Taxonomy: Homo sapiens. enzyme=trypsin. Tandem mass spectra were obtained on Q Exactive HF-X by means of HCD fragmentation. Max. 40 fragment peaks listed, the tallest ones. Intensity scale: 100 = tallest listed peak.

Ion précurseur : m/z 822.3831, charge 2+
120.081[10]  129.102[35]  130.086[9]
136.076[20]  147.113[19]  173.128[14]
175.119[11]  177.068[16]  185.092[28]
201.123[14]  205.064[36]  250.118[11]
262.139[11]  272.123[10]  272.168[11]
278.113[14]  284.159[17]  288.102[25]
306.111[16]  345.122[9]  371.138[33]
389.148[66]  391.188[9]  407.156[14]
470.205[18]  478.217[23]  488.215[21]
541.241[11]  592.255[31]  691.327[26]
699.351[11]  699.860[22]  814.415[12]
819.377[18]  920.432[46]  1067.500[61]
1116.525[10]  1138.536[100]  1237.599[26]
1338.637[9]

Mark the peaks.
147.113 = y1 +K; 262.139 = y2 +D; 391.188 = y3 +E; 478.217 = y4 +S; 592.255 = y5 +N; 691.327 = y6 +V; 819.377 = y7 +Q; 920.432 = y8 +T; 1067.500 = y9 +F; 1138.536 = y10 +A; 1237.599 = y11 +V; 1338.637 = y12 +T; 205.064 = b2 +TC; 306.111 = b3 +T; 407.156 = b4 +T; 129.102 = y1-18; 130.086 = y1-17; 288.102 = b3-18; 389.148 = b4-18; 488.215 = b5-18; 177.068 = a2; 278.113 = a3; 173.128 = int. TV-28; 201.123 = int. TV; 120.081 = imm. F

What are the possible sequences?
TCTTVAFTQVNSEDK
ID confidence: 0.99

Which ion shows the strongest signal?
The annotation at m/z 1138.536 is y10, which stands for the last 10 residues (AFTQVNSEDK), charge 1+.

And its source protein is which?
Large ribosomal subunit protein eL8 (RPL7A, P62424), residues 198 to 212.

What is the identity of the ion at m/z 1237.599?
m/z 1237.599 is identified as y11, representing the last 11 residues (VAFTQVNSEDK), charge 1+.